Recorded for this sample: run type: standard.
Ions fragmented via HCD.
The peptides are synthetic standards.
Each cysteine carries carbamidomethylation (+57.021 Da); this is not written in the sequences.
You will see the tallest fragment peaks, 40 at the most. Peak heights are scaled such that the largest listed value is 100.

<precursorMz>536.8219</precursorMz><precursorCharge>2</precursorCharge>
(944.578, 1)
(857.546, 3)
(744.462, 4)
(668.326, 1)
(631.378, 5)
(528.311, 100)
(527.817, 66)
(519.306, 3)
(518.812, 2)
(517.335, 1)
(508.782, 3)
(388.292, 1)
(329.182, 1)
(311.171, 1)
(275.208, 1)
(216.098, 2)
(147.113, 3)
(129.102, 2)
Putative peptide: QSIINELKK
ID confidence: 99%
Mods: none
Molecular formula: C47H85N13O15
Mass error: +0.4 ppm
Backbone bonds with an ion: 8 of 8
Stretches of unproven order: none
Assigned peaks: 129.10 y_1-H2O, 147.11 y_1, 216.10 b_2, 275.21 y_2, 311.17 b_3-H2O, 329.18 b_3, 388.29 y_3, 517.34 y_4, 527.82 precursor-H2O 2+, 528.31 precursor-NH3 2+, 631.38 y_5, 668.33 b_6-NH3, 744.46 y_6, 857.55 y_7, 944.58 y_8